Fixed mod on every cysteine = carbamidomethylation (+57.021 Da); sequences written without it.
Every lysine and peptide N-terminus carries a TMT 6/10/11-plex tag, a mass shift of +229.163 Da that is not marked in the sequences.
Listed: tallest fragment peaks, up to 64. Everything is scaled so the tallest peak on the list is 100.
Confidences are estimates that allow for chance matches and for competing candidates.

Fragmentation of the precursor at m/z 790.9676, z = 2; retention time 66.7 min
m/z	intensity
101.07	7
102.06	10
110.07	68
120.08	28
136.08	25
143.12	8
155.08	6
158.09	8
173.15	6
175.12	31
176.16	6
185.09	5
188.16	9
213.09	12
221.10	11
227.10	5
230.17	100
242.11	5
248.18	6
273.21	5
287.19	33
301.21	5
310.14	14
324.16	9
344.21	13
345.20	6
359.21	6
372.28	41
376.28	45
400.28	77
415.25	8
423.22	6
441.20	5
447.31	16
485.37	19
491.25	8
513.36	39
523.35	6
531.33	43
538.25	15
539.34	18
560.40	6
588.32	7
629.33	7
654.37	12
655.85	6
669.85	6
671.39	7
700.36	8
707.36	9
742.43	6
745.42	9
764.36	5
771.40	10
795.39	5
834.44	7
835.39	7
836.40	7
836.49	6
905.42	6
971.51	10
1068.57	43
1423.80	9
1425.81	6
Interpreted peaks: 102.06: immonium E | 158.09: y1-NH3 | 175.12: y1 | 230.17: intact tag | 287.19: b1 | 324.16: internal PPE | 372.28: a2 | 400.28: b2 | 423.22: internal PPEV | 441.20: internal PEVD | 485.37: a3 | 513.36: b3 | 531.33: y5 | 538.25: internal PPEVD | 629.33: y6-NH3 | 745.42: y7 | 971.51: y9 | 1068.57: y10
ID: GLIPPEVDSVAVR (secure)
Modified residues: only the fixed ones
Calculated mass: 1579.9136 Da
Share of listed intensity explained: 51%
Bonds covered: 7 of 12
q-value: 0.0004
From protein: Cytosolic endo-beta-N-acetylglucosaminidase (Engase, Q8BX80)
Organism: Mus musculus
Observed mass: 1579.921 Da
Order taken from the database: P5-E6, V7-D8, S9-V12

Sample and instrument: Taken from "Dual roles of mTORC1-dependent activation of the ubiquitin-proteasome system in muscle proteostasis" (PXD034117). The origin of the sample is Mus musculus. Proteomics of mouse muscle with chronic mTORC1 stimulation through muscle-specific Tsc1 deletion, with or without PKB/Akt stimulation, compared with controls. The study tests how mTORC1 drives ubiquitin-proteasome system stimulation and muscle atrophy. Proteolytic enzyme: trypsin. What were the spectra measured on? Q Exactive HF.